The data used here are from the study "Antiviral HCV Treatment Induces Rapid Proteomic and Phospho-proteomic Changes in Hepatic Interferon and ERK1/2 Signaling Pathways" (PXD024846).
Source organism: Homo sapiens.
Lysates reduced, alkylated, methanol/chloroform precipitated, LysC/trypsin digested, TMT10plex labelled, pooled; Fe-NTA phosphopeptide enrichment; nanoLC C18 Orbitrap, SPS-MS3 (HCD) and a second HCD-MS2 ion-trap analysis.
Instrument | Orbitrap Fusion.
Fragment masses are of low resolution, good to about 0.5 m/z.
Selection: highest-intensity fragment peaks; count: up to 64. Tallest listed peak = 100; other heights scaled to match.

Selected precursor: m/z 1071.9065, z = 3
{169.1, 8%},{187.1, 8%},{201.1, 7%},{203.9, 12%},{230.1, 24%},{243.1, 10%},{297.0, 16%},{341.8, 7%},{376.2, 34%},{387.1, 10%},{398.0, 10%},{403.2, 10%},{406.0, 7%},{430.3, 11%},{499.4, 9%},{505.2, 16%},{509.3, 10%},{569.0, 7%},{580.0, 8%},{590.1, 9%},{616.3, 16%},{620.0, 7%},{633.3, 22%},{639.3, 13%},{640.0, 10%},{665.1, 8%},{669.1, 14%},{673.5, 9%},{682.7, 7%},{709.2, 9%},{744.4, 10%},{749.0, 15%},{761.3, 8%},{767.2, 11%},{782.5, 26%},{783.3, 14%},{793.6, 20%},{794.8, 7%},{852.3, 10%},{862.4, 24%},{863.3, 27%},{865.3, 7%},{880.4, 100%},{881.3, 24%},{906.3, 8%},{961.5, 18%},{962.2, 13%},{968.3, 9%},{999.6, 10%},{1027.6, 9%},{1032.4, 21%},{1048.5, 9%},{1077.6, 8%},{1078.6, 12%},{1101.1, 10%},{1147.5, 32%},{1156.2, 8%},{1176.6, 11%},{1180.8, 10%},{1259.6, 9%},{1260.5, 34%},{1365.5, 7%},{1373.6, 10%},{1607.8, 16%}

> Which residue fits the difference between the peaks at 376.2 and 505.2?
gap=129.0; residue=glutamate (E); residue mass=129.0

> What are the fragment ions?
y(1) 376.2
b(2) 430.3
y(2) 505.2
y(3)-17 616.3
y(3) 633.3
b(10)(2+) 639.3
y(4)-17 744.4
y(4) 761.3
b(5) 767.2
b(6)-98 782.5
b(6)-98 M+1 783.3
a(6) 852.3
y(5) 862.4
b(6) 880.4
b(6) M+1 881.3
y(6) 961.5
y(7) 1032.4
b(8) 1048.5
y(8) 1147.5
b(9) or b(20)(2+) 1176.6
b(10)-18 1259.6
y(9) 1260.5
y(10) 1373.6
y(12) 1607.8

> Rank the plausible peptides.
[+229.1629]-SLS[+79.9663]GLLPAQTSLEYALLDAVTQQEK[+229.1629] (95%)

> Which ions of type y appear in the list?
y1, y2, y3, y4, y5, y6, y7, y8, y9, y10 and y12.

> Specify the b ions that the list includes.
b2, b5, b6, b8 and b10.

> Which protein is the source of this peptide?
NHL repeat-containing protein 2 (NHLRC2, Q8NBF2), residues 10 to 34.